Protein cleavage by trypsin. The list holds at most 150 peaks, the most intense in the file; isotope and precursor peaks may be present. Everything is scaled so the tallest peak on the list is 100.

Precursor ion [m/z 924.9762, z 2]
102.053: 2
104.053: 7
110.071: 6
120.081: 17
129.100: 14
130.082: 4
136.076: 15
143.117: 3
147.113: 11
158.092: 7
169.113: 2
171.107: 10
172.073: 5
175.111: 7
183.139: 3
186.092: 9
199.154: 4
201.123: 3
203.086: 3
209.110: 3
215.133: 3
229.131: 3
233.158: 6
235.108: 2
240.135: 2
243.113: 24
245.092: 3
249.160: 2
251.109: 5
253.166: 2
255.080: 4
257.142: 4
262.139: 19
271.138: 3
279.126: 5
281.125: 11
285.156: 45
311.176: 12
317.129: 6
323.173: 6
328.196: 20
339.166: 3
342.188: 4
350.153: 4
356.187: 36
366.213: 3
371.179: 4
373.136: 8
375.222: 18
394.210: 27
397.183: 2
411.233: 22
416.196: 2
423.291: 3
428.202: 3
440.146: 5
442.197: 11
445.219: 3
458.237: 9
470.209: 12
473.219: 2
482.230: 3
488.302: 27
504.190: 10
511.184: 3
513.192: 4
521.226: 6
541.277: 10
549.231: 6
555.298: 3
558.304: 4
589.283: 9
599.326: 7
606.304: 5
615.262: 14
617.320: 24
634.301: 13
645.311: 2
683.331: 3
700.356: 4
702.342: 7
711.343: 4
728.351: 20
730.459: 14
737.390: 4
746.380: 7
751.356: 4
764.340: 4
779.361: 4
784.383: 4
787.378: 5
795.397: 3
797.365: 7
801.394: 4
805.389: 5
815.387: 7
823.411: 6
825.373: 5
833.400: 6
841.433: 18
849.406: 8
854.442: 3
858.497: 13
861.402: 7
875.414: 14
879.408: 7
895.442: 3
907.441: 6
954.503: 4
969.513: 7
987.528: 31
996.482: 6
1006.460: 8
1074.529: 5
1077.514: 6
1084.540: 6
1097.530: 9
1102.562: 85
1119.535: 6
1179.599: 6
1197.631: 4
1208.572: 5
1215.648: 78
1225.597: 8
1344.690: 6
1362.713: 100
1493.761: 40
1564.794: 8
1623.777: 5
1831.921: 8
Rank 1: LGNAMFIDEQLELLDK
ID confidence: very high
Modifications: none | Molecular formula: C82H133N19O27S | Monoisotopic mass: 1847.9339 Da | Mass error: +2.1 ppm | Cleavages seen: 11 of 15 | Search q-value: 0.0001 | Neutral mass: 1847.938 Da
Peak labels: {"102.05": "imm E", "104.05": "imm M", "120.08": "imm F", "143.12": "a2", "147.11": "y1", "172.07": "GN internal", "203.09": "AM internal", "262.14": "y2", "285.16": "b3", "317.13": "NAM internal", "328.20": "a4", "339.17": "b4-NH3", "350.15": "AMF internal", "356.19": "b4", "373.14": "DEQ internal", "375.22": "y3", "470.21": "b5-NH3", "488.30": "y4", "599.33": "y10-H2O++", "606.30": "a6", "634.30": "b6", "858.50": "y7", "969.51": "y8-H2O", "987.53": "y8", "1084.54": "y9-H2O", "1102.56": "y9", "1197.63": "y10-H2O", "1215.65": "y10", "1344.69": "y11-H2O", "1362.71": "y11", "1493.76": "y12", "1564.79": "y13"}